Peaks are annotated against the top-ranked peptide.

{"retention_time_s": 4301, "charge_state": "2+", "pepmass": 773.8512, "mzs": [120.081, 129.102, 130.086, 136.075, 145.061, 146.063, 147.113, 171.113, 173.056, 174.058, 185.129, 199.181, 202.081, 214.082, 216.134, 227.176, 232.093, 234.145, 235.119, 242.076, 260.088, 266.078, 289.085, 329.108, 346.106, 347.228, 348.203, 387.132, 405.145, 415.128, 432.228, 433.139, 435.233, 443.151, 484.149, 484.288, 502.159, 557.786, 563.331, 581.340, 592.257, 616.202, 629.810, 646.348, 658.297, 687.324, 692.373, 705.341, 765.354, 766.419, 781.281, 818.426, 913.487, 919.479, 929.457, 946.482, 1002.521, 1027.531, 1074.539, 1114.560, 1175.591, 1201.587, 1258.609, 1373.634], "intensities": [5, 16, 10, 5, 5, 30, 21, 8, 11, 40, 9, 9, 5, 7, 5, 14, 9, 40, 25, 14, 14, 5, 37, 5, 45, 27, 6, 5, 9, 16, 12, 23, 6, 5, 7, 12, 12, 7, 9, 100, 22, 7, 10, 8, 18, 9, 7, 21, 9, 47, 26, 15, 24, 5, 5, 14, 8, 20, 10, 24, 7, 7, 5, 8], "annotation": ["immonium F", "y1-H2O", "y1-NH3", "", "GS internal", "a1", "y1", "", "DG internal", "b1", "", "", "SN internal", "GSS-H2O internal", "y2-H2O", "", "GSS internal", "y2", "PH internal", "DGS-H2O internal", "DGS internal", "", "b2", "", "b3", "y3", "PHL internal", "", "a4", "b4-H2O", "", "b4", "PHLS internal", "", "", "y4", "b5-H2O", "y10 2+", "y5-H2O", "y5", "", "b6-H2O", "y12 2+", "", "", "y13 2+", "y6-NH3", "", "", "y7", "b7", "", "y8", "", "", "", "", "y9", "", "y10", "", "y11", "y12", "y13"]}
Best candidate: [Acetyl]-MDGSSNFGQPHLSK (prob. 0.99)
Theoretical neutral mass: 1545.6882 Da; Error: -0.2 ppm; Bond coverage: 12 of 13; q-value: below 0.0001; Organism: Nematostella vectensis

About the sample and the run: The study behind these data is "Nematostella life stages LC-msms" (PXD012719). The biological source of the sample is Nematostella vectensis. Proteins were subjected to digestion with trypsin. Instrument and fragmentation method: Q Exactive, HCD.